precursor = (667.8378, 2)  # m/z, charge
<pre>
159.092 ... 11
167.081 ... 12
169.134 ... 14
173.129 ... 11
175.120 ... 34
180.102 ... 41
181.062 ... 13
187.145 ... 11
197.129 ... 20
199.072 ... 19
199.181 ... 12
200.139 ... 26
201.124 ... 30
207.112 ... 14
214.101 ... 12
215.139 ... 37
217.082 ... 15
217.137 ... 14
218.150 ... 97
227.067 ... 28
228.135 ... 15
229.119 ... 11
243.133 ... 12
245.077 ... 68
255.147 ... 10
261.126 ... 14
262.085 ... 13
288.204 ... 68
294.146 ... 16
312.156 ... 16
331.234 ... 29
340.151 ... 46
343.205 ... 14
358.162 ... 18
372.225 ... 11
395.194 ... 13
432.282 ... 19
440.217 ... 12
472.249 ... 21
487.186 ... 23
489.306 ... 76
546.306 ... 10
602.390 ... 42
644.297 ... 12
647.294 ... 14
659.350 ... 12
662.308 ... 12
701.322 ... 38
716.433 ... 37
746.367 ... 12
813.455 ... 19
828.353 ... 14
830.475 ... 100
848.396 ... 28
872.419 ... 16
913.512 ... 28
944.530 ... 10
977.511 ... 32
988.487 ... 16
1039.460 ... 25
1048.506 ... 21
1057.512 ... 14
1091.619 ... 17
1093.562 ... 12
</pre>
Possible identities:
#1 EDLM(ox)NNLGTIAK (prob. 99%)
Modified residues: oxidation on M4
Monoisotopic mass: 1333.6548 Da
Mass error: +4.7 ppm
Explained intensity: 57%
Cleavages seen: 9 of 11
Neutral mass: 1333.661 Da
Order not shown by the fragments: E1-D2, A11-K12
Fragment ions:
ion	m/z
y8	830.48
y2	218.15
y5	489.31
b2	245.08
b3-H2O	340.15
y6	602.39
int. TI	215.14
y7	716.43
y9	977.51
y2-NH3	201.12
y3	331.23
y9-CH4SO	913.51
b2-H2O	227.07
y2-H2O	200.14
b4-H2O	487.19
int. TI-H2O	197.13
y8-NH3	813.46
y4	432.28
b3	358.16
a2	217.08
int. NL	228.14
b7-H2O	828.35
int. LM(ox)	261.13
int. M(ox)N	262.09
int. DL	229.12
int. TI-CO	187.15

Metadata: For digestion, trypsin was used. The instrument was Q Exactive.